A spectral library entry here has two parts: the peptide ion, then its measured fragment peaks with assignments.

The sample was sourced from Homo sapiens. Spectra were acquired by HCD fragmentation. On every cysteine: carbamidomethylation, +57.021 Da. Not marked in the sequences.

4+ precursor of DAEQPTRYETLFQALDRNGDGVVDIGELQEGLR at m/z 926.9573
258.108 4 int EQ
276.134 3 int FQ
300.156 4 int ALD
316.112 4 b3
345.223 15 y3
366.139 3
384.150 3
404.213 5
444.171 3 b4
474.267 15 y4
475.256 8
483.220 5
501.230 4
507.779 4 y9^2
576.298 10
585.302 4 y5-NH3
587.256 4 b10-H2O^2
596.267 5 b10^2
602.327 23 y5
643.804 4 b11-H2O^2
644.308 4 b11-H2O^2 iso1
652.811 3 b11^2
653.311 3 b11^2 iso1
707.338 18
715.409 23 y6
726.342 6 b12^2
730.334 3
744.353 5
758.848 3
759.350 3
785.369 3
794.372 5
799.378 5
813.383 5
820.423 21
822.413 3
825.892 6 b14^2
826.394 7 b22^3
829.885 5
844.453 21 y7
858.394 4
865.401 4
870.431 3
883.459 5 y8-H2O
884.445 5 y8-NH3
901.472 100 y8
911.417 4
919.490 20
922.460 3 precursor-H2O^4
929.428 8
971.471 3
1014.557 20 y9
1017.483 3
1018.496 5
1028.521 4
1032.573 15
1041.490 6
1042.589 5
1063.545 4 y20^2
1064.535 3
1067.097 4
1068.088 3
1075.024 3 b18^2
1075.511 5
1088.549 3
1090.481 5 b9
1103.612 13
1104.019 3
1111.565 3 y10-H2O
1112.539 10
1129.582 35 y10
1132.556 3
1161.044 13 b20^2
1173.522 3 b10-H2O
1174.658 8
1181.056 4
1189.562 32 b21^2
1201.603 3
1225.096 10
1228.654 17 y11
1230.609 8
1231.077 3
1231.588 5
1239.090 30 b22^2
1241.606 4
1274.624 3
1288.624 12 b23^2
1302.712 4
1304.611 13 b11
1337.621 6 b24-NH3^2
1346.136 39 b24^2
1348.123 7
1403.192 4
1403.675 3
1411.742 3
1431.713 3
1451.683 5 b12
1495.714 5 b27^2
1531.784 3
1878.888 3 b16
P(correct): 0.99

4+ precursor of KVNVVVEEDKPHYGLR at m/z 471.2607
110.072 3 Imm-H
115.087 1
120.081 4
122.082 2
129.102 37
136.076 6 Imm-Y
157.134 1
170.092 7
171.149 4 int VV-CO
175.119 14 y1
183.149 11
186.124 6 int VN-CO
197.129 2
199.145 2 int VV
200.176 3 a2
201.123 10 int VE-CO
209.092 4
210.160 2 b2-H2O
211.144 2 b2-NH3
214.118 12 int VN
218.096 4
226.119 18
226.155 2 int KP
228.170 2 b2
229.118 11 int VE
231.098 2
235.118 6 int PH
241.083 5
244.129 9 int DK
246.090 3
258.157 3
280.166 3
288.202 2 y2
297.192 5
299.243 3
301.187 4
303.112 1
313.187 16 int VNV
323.177 7 y5^2
324.203 2 b3-H2O
325.186 8 b3-NH3
326.254 2
337.151 7
342.212 6 b3
345.225 17 y3
345.665 2
355.160 2
356.109 4
358.159 2 int VEE
361.183 2
366.187 2
370.700 3
371.703 12 y6^2
396.261 10
409.203 8
412.255 3 int VNVV
413.288 13 a4
423.272 5 b4-H2O
424.255 19 b4-NH3
426.746 3
427.240 2 y7-NH3^2
435.751 15 y7^2
441.282 48 b4
466.193 3
473.187 3 int VEED
491.262 3 y4-NH3
493.263 7 y8^2
495.328 4
508.288 25 y4
512.355 8 a5
523.324 8 b5-NH3
524.247 4
526.745 1
540.282 2
540.351 27 b5
548.780 16 y9-H2O^2
557.787 7 y9^2
568.291 3 int PHYGL
574.773 3
604.294 3
607.282 2
613.302 19 y10-H2O^2
622.307 15 y10^2
630.346 2
638.330 2
639.422 5 b6
645.347 14 y5
653.829 2
671.842 17 y11^2
682.365 2
694.351 6
695.354 13
724.384 3
725.373 3 y6-NH3
742.399 100 y6
747.452 2
836.382 3
870.497 7 y7
985.521 4 y8
1114.561 2 y9
P(correct): 0.99